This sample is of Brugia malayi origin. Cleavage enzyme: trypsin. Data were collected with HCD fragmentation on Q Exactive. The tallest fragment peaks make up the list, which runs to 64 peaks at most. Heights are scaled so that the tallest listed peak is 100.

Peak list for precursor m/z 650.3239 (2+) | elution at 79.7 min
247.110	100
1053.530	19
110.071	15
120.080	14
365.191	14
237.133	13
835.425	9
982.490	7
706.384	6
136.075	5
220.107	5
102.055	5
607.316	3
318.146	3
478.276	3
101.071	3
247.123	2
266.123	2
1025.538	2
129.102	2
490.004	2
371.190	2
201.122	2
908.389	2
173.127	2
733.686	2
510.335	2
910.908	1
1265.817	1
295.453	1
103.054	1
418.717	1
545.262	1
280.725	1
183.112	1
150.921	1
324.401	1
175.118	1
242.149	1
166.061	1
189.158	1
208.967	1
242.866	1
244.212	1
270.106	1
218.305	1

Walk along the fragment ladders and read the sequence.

The precursor m/z of 650.3239 at charge 2+ translates to a neutral mass of 1298.633 Da.

b series, N-terminal residue first, counted from a proton (1.007):
b2 237.133: +236.126 = tentatively H + V, order unknown
b3 365.191: +128.058 = Q
b4 478.276: +113.085 = L/I
b5 607.316: +129.040 = E
b6 706.384: +99.068 = V
b7 835.425: +129.041 = E
b8 982.490: +147.065 = F
b9 1053.530: +71.040 = A
From the final b ion to the whole peptide (MH+ minus water): 228.10 = tentatively D + L/I, or E + V, or M + P, or N + N, order unknown

From these steps alone: {236.126}QLEVEFA{228.10}. Leu and Ile weigh the same, so both are written L.

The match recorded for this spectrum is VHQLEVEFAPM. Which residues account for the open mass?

The gap of 236.126 is VH, calculated 236.127.
The gap of 228.10 is PM, calculated 228.093.
The whole peptide comes to 1298.633 Da, against 1298.633 measured.

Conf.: almost certain
Marked peaks: 101.071 [imm Q]; 102.055 [imm E]; 110.071 [imm H]; 120.080 [imm F]; 237.133 [b2]; 242.149 [int(QL)]; 247.110 [y2]; 266.123 [int(HQ)]; 318.146 [y3]; 365.191 [b3]; 371.190 [int(QLE)]; 478.276 [b4]; 607.316 [b5]; 706.384 [b6]; 835.425 [b7]; 982.490 [b8]; 1025.538 [a9]; 1053.530 [b9]